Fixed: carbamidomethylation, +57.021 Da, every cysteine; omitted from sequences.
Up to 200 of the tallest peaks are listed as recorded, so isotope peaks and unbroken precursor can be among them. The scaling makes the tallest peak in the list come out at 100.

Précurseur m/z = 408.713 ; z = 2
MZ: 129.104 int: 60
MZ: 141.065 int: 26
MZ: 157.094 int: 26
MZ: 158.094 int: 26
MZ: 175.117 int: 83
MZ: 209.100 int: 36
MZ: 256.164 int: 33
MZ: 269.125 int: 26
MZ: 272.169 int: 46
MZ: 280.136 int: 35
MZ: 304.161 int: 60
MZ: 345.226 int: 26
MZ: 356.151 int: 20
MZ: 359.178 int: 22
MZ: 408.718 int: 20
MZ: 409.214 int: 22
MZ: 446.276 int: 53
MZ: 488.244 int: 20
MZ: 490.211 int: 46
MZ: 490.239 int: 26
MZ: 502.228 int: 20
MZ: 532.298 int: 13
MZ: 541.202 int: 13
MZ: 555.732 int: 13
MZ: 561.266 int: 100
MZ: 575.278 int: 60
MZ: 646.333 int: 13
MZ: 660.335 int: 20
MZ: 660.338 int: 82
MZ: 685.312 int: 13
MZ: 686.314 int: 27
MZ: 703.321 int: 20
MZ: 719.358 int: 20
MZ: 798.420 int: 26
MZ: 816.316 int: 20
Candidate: GVVAADER (confidence 95%)
Chemical formula: C33H57N11O13
Theoretical neutral mass: 815.4137 Da
Measured neutral mass: 815.411 Da
Order not fixed by the main ion series: G1-V2, A4-D6
Fragment ions: y1 +R at 175.117, y2 +E at 304.161, y5 +AAD at 561.266, y6 +V at 660.335, b2 +GV at 157.094, b3 +V at 256.164, y1-NH3 at 158.094, a2 at 129.104

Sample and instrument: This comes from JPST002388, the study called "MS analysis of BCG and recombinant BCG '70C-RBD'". The sample: organism: Mycobacterium bovis BCG; medium: Sauton medium; extract: SDS-PAGE gel band, in-gel trypsin digest. The sample was digested using trypsin. The instrument used was TripleTOF 5600.